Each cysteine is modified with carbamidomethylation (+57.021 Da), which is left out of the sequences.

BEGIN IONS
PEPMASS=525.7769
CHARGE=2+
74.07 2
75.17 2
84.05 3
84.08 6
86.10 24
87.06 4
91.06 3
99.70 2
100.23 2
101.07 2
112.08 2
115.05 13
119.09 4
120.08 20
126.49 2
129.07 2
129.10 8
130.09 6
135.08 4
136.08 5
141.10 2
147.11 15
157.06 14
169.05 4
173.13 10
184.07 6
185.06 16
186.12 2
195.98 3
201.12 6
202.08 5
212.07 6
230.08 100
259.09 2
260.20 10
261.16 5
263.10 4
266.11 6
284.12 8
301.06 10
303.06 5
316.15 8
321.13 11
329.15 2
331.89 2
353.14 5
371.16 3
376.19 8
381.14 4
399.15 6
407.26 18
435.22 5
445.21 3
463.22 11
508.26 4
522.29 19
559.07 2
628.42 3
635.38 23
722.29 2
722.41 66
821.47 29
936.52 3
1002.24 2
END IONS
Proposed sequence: NN[Deamidated]VSIDFLK
Match confidence: favoured, 75%
Other candidates: N[Deamidated]NVSIDFLK (outside chance, 25%)
Organism: Flavobacterium johnsoniae
Peak assignments for the first candidate: immonium K-NH3 = 84.08, immonium L/I = 86.10, a1 = 87.06, immonium F = 120.08, y1-H2O = 129.10, y1-NH3 = 130.09, y1 = 147.11, SI-CO internal = 173.13, SI internal = 201.12, a2 = 202.08, b2-H2O = 212.07, b2 = 230.08, y2 = 260.20, FL internal = 261.16, DF internal = 263.10, SID internal = 316.15, b3 = 329.15, IDF internal = 376.19, b4-NH3 = 399.15, y3 = 407.26, SIDF internal = 463.22, y4 = 522.29, y5 = 635.38, y6 = 722.41, y7 = 821.47, y8 = 936.52

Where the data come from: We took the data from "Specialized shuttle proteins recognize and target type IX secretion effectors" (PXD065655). The sample derives from Flavobacterium johnsoniae. The sample: strain: CJ1827 (streptomycin-resistant derivative of ATCC 17061); material: cell lysate; medium: Casitone Yeast Extract (CYE); extract: anti-GFP co-immunoprecipitation after DSSO cross-linking. Protease for the digest: trypsin. What were the spectra measured on? Q Exactive Plus. Fragment peaks have been charge-reduced to 1+ wherever their charge could be determined.